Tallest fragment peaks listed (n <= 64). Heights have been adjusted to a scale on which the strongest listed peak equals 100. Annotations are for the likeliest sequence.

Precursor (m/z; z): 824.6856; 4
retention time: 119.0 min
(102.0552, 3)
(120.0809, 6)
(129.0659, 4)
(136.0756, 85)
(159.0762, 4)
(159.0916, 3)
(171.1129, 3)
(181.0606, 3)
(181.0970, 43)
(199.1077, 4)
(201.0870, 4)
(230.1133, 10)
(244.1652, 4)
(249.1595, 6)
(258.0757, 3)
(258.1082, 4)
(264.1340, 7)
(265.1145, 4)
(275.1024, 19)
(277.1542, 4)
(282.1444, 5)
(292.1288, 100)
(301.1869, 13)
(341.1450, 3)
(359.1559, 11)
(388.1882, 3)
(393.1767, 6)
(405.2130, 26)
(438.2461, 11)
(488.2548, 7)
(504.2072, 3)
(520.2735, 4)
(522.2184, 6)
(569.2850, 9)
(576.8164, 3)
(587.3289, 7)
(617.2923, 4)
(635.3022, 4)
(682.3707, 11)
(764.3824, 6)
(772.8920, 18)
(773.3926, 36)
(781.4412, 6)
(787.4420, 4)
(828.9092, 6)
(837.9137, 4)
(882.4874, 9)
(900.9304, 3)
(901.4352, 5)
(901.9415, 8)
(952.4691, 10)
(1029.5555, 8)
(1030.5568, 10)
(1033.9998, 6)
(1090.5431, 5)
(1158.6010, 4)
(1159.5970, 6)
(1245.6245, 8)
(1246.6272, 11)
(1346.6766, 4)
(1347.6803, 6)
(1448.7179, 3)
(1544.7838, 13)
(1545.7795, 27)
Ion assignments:
immonium E: 102.0552
immonium W: 159.0916
y4: 488.2548
b10-H2O^2+: 520.2735
b11-H2O^2+: 576.8164
y5: 587.3289
y7: 787.4420
y17^2+: 900.9304
y17^2+ M+1: 901.4352
y17^2+ M+2: 901.9415
y10: 1159.5970
y11: 1246.6272
b26-NH3^2+: 1346.6766
Top hit: VVIKEDGTQSLIIVPASPSDSGEWTVVAQNR
Assignment confidence: toss-up, 60%
Observed mass: 3294.713 Da
Another precursor seems to contribute: YQLYTGAEPTTSEFTVLMHGPK, charge 3, m/z 824.07; its peaks: y2 244.1652, b2 292.1288, y3 301.1869, b3 405.2130, y4 438.2461, y5 569.2850, y6 682.3707, y7 781.4412, y8 882.4874, y9 1029.5555, y10 1158.6010, y14 1544.7838

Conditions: Sample: Mus musculus. Conditions of this sample: genotype: wild type; material: skeletal muscle; extract: integral membrane fraction (carbonate-extracted); time: adult. The digestion used trypsin.